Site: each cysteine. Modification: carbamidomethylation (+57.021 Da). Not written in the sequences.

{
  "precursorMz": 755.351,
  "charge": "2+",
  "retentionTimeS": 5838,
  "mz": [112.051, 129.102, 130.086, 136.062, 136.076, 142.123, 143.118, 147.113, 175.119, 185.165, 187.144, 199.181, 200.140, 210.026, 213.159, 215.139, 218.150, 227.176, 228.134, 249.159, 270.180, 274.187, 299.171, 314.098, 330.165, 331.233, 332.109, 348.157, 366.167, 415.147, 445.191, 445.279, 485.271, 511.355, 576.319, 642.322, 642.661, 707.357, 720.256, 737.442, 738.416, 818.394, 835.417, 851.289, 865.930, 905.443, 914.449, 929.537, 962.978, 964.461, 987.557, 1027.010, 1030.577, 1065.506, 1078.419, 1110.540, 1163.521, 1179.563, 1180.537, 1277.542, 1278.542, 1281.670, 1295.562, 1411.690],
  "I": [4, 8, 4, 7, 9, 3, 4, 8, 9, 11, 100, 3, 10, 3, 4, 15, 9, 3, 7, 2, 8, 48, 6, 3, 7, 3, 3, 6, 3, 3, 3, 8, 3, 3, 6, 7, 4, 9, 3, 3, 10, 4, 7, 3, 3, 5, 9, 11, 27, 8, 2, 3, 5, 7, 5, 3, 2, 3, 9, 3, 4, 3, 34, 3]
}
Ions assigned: 187.14 is a2 | 1295.56 is y11 | 215.14 is b2 | 200.14 is y2-H2O | 218.15 is y2 | 1180.54 is y10 | 707.36 is y6 | 129.10 is y1-H2O | 964.46 is y8 | 445.28 is y4 | 147.11 is y1 | 835.42 is y7 | 228.13 is int(NI) | 330.17 is b3 | 1065.51 is y9 | 299.17 is int(NIA) | 576.32 is y5 | 130.09 is y1-NH3 | 818.39 is y7-NH3 | 1278.54 is y11-NH3 | 314.10 is int(DDT-H2O) | 332.11 is int(DDT) | 1277.54 is y11-H2O | 445.19 is b4 | 331.23 is y3 | 1163.52 is y10-NH3
Candidates, best first:
  TIDDTEQMMNIAK	0.50
  TLDDTEQMMNIAK	0.50
Measured neutral mass: 1508.687 Da

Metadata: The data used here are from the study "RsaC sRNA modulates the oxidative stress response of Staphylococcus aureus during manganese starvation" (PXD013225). The analysed material came from Staphylococcus aureus. The study examines how the atypical small RNA RsaC of Staphylococcus aureus controls the oxidative stress response, manganese import and nutritional immunity. Label-free proteomics compared cytoplasmic proteins of tested strains grown for 6 h in BHI or in manganese-depleted (chelex-treated) BHI with or without added MnCl2. The sample: material: cytoplasmic proteins; method: label-free nanoLC-MS/MS. Digestion: trypsin.